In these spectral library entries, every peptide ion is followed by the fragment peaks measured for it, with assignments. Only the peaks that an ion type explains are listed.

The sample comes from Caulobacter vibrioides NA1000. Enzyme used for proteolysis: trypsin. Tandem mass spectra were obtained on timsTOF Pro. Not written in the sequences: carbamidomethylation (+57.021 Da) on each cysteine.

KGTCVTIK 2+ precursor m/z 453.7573
260.199	3	y2
270.145	5	b3-NH3
315.651	5	b6-NH3^2
319.106	9	int. GTC
324.162	6	b6^2
343.141	12	int. TCV-H2O
361.152	5	int. TCV
361.243	17	y3
418.173	10	int. GTCV
430.169	4	b4-NH3
444.745	17	p-H2O^2
447.201	12	b4
460.314	11	y4
462.204	9	int. TCVT
518.271	17	a5
528.260	12	b5-H2O
529.240	10	b5-NH3
546.269	25	b5
629.304	18	b6-H2O
630.294	19	b6-NH3
647.319	27	b6
721.392	24	y6
732.405	16	a7
742.391	17	b7-H2O
760.398	25	b7
778.411	90	y7
906.507	100	p
How sure: 99%

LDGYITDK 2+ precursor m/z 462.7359
262.135	5	y2
286.139	6	b3
334.175	5	int. GYI
345.180	10	y3-H2O
363.183	43	y3
449.203	5	b4
476.269	16	y4
696.352	55	y6
811.382	100	y7
How sure: 99%